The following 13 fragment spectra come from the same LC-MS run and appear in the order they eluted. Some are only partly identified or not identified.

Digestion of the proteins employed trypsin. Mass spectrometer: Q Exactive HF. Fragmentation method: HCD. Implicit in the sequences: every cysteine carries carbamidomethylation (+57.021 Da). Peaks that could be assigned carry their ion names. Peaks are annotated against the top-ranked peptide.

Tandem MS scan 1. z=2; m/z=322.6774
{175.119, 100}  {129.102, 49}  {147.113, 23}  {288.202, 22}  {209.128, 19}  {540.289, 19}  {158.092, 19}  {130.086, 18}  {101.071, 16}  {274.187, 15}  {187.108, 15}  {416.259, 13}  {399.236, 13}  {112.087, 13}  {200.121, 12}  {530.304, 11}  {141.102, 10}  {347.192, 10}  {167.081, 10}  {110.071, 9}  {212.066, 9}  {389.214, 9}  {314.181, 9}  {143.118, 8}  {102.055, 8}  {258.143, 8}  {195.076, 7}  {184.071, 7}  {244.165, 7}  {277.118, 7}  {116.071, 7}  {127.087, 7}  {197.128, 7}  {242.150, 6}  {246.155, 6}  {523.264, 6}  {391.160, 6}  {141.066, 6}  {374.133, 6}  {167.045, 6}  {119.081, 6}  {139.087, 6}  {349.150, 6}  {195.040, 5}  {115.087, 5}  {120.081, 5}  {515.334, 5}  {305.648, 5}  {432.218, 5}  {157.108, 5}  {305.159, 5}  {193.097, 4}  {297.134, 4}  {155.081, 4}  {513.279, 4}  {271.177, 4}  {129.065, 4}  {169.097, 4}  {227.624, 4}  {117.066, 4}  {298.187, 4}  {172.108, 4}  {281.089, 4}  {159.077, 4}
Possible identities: unidentified

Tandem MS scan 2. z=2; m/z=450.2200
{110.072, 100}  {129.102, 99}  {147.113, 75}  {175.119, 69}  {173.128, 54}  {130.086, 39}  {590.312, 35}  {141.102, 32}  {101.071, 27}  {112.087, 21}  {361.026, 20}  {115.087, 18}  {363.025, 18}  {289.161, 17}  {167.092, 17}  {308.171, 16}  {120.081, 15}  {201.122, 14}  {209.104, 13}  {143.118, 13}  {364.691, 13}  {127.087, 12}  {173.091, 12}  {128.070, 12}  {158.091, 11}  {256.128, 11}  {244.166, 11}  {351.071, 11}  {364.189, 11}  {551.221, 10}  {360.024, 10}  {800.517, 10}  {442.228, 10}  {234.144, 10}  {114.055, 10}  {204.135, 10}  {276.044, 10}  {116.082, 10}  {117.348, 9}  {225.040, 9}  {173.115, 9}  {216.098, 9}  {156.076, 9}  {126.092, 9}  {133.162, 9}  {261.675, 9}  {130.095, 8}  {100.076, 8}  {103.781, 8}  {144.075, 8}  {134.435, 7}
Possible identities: no confident match

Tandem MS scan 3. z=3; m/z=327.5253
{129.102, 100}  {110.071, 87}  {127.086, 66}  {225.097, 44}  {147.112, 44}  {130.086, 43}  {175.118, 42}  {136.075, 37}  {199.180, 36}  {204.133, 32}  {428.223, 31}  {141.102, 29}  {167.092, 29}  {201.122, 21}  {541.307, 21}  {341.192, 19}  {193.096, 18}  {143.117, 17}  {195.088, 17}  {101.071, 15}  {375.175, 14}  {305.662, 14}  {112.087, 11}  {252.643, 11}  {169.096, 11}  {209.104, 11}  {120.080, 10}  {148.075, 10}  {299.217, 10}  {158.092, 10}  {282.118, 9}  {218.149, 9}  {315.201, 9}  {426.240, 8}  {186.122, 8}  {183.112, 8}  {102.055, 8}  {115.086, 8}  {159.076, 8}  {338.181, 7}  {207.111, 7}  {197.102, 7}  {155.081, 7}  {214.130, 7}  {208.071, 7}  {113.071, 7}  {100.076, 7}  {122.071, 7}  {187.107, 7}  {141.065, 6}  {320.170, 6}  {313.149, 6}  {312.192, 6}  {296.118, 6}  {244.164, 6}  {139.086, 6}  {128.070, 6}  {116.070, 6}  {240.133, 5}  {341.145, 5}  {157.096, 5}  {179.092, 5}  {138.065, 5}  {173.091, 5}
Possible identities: no peptide assigned

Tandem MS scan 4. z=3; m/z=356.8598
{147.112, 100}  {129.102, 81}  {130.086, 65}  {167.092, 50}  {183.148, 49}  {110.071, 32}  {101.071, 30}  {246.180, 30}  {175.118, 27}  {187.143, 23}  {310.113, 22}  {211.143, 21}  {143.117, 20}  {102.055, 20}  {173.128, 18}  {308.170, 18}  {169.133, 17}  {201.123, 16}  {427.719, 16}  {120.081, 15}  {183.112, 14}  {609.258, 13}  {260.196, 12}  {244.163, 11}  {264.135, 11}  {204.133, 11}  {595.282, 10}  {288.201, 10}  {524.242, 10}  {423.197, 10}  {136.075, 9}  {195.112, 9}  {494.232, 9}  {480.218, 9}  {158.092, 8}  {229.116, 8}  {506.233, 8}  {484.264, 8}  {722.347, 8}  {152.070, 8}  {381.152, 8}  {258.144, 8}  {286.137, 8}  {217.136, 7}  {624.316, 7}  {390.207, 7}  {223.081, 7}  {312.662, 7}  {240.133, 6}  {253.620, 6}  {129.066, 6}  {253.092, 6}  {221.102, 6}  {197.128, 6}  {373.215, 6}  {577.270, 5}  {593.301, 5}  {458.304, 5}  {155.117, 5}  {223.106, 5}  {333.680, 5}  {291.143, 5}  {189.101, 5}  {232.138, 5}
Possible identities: unknown

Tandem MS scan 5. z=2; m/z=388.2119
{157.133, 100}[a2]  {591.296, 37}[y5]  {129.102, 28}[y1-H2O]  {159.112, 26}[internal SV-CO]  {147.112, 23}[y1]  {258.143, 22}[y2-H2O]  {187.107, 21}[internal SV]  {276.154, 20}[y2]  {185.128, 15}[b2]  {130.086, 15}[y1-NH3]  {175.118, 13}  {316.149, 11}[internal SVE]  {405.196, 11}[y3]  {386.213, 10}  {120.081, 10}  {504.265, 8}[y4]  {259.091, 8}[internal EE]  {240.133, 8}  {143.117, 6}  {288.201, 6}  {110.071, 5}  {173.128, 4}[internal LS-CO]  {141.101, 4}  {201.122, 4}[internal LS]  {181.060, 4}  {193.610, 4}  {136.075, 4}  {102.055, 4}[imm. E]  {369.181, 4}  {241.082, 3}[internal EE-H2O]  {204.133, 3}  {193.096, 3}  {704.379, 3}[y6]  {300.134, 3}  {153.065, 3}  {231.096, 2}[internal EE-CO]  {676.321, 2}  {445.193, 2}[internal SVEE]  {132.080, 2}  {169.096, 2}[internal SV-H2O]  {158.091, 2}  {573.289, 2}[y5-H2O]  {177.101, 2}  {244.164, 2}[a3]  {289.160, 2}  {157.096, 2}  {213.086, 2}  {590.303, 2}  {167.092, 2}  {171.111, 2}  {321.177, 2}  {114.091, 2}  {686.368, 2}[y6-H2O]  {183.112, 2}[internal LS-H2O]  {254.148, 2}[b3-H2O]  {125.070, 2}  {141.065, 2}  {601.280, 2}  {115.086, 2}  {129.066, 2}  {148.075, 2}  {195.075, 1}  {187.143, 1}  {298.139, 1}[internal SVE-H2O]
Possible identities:
1) ALSVEEK	95%
Error: -4.0 ppm | Intensity explained: 75% | Order taken from the database: none

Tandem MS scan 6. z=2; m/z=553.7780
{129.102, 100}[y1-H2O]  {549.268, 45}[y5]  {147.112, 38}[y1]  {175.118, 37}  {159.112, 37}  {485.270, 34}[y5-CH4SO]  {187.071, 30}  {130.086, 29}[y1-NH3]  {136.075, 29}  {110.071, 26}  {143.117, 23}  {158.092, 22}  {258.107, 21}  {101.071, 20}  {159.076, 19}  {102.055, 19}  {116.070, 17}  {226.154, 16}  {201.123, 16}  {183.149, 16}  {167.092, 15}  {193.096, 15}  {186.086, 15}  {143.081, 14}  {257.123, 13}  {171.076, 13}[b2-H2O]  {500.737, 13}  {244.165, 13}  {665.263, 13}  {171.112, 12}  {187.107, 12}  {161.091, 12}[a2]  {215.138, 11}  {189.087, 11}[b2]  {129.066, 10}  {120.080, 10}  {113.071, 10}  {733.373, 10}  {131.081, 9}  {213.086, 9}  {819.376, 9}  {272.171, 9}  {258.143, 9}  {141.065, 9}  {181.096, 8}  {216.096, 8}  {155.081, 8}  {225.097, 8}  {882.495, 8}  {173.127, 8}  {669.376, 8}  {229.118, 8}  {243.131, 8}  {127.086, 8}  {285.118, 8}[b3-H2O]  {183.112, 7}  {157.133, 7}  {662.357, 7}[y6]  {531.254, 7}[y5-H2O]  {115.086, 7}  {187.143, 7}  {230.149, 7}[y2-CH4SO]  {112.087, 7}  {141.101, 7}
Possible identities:
1) STNAALPGTM(+15.99)K	85%
2) something else	15%
Error: -2.1 ppm | Intensity explained: 31% | Order taken from the database: S1-T2, N3-A5, P7-M10

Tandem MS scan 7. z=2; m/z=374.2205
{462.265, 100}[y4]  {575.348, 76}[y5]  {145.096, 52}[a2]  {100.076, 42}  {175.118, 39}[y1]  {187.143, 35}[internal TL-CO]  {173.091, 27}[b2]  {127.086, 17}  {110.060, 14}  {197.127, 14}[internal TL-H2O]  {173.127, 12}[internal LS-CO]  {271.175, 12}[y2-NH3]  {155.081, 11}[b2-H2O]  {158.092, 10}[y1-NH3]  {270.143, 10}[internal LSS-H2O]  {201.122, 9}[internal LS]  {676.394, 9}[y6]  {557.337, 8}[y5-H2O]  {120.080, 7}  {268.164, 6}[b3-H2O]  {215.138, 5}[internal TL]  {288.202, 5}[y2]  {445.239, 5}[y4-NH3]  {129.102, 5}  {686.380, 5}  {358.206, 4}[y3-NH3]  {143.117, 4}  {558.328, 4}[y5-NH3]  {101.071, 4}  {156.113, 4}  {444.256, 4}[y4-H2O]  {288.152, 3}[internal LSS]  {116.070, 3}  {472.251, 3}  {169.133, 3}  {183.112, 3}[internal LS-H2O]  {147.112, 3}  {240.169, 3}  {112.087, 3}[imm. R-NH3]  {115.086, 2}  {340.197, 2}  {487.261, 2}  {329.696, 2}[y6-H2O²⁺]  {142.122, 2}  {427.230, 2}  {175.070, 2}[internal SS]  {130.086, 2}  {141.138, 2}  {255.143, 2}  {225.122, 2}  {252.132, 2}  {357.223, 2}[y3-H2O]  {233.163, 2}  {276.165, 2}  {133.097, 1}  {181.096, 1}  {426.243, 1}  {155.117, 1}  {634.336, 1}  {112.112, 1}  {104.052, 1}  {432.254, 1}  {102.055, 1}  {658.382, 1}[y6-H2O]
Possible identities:
1) ATLSSIR	85%
2) something else	15%
Error: -2.9 ppm | Intensity explained: 76% | Order taken from the database: none

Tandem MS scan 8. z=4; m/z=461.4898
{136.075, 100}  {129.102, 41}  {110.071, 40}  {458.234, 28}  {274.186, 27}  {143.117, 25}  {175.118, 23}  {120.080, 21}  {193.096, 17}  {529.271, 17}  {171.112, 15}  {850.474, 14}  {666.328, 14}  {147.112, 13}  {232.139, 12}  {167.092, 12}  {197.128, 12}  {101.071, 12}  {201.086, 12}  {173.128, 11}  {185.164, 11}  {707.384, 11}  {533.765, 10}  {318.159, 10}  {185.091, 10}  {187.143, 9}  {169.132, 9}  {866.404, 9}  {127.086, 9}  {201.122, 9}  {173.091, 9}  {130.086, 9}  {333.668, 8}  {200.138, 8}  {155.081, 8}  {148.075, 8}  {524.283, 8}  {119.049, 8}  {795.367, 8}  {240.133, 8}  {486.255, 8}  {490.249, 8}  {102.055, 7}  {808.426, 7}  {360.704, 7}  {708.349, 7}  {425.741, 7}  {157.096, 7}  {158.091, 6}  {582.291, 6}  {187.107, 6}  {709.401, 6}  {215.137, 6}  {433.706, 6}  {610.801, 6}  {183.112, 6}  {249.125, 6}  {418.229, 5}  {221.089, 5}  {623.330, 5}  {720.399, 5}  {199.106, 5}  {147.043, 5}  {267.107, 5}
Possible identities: none found

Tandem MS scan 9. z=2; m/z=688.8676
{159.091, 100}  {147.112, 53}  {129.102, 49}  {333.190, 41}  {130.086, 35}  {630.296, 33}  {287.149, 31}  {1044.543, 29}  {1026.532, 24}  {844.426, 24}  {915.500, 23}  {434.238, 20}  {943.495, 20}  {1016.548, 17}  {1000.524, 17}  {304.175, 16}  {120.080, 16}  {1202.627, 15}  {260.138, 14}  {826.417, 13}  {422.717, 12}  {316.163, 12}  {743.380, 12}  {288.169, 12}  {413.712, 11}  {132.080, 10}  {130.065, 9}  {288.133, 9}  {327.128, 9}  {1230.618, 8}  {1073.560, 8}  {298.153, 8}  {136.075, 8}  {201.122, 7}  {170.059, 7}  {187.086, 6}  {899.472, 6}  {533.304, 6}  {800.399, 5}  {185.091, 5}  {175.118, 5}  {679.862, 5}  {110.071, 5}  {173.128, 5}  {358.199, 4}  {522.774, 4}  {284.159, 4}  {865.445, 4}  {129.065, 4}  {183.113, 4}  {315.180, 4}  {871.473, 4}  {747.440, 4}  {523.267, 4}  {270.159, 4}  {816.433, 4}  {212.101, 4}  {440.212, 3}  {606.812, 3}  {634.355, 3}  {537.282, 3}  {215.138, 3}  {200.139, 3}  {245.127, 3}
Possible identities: no reliable match

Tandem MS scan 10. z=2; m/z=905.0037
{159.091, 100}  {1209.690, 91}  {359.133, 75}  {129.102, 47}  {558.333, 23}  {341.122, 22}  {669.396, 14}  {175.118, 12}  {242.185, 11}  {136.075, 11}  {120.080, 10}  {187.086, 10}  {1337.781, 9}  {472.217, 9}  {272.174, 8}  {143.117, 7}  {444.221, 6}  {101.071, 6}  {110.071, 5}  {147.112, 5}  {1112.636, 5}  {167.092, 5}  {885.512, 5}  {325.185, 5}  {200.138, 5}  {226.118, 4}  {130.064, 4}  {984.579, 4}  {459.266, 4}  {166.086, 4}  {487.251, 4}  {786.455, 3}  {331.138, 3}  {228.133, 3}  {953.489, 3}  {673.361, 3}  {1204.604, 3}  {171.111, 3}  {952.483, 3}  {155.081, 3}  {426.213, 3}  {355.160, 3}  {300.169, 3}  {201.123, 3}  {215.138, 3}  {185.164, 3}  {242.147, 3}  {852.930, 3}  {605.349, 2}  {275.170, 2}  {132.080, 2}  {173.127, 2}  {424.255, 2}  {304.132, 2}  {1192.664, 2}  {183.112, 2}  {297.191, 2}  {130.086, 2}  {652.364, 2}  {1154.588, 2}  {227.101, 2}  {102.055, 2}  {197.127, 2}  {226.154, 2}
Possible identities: unidentified

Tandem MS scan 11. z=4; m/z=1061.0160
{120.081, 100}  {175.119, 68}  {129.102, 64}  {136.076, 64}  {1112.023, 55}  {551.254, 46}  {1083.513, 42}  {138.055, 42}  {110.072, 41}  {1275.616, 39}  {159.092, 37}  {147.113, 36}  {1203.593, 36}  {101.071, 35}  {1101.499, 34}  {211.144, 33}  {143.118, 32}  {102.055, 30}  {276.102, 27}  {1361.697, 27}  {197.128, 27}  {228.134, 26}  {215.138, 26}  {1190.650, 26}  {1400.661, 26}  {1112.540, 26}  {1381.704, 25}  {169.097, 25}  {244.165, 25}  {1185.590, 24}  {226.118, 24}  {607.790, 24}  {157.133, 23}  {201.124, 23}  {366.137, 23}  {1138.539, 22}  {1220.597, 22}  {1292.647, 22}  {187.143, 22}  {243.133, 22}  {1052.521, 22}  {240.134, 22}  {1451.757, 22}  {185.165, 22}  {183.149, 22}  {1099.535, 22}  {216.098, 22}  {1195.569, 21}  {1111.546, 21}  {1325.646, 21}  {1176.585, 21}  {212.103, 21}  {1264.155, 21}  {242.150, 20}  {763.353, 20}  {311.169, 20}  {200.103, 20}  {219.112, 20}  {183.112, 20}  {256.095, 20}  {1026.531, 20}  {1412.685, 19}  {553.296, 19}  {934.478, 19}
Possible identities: unassigned

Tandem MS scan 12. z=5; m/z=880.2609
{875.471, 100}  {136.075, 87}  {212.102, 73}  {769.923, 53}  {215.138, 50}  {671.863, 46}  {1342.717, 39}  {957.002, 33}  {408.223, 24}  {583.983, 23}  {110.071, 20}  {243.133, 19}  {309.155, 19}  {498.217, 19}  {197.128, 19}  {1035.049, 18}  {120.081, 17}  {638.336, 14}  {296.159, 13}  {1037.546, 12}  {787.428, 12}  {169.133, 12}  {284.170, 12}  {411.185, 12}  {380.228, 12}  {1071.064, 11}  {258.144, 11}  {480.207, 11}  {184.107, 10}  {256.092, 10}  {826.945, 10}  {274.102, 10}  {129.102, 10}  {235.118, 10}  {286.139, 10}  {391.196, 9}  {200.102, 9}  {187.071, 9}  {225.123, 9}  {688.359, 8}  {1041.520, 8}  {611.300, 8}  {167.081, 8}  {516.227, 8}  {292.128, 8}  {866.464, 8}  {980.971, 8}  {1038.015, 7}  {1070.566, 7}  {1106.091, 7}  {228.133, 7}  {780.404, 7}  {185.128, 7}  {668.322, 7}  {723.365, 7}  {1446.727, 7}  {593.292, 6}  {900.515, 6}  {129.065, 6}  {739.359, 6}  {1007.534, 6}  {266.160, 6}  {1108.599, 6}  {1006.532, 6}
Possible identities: no confident match

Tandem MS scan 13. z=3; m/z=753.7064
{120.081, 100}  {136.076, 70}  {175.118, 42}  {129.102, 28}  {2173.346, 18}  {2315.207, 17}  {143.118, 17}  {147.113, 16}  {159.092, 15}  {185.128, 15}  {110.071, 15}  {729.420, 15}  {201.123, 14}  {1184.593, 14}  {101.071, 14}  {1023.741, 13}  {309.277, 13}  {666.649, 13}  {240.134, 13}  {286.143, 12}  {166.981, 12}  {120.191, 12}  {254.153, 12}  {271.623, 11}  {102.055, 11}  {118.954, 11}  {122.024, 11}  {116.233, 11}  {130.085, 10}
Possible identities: unidentified